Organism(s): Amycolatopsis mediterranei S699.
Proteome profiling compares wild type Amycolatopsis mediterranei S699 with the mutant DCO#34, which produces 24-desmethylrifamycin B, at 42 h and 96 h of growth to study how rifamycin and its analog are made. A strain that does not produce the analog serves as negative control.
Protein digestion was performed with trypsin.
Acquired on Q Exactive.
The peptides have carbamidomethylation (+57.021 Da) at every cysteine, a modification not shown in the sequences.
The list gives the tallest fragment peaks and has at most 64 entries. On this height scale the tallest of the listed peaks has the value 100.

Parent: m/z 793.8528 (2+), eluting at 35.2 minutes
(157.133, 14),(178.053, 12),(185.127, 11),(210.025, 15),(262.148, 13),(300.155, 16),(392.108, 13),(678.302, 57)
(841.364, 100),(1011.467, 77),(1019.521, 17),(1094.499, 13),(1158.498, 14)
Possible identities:
  LADEM(ox)GLYSDDVSR: 99%
Elemental formula: C65H103N17O27S | Mass error: -1.2 ppm | Matched intensity: 88% | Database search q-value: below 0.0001 | Neutral mass: 1585.691 Da | Stretches of unproven order: L1-A2, G6-L7, S9-V12, S13-R14
Marked peaks: {"y7": 841.36, "y9": 1011.47, "y6": 678.30, "b3": 300.16, "y10": 1158.50, "a2": 157.13, "y2": 262.15, "y10-CH4SO": 1094.50, "internal DEM(ox)": 392.11, "b2": 185.13}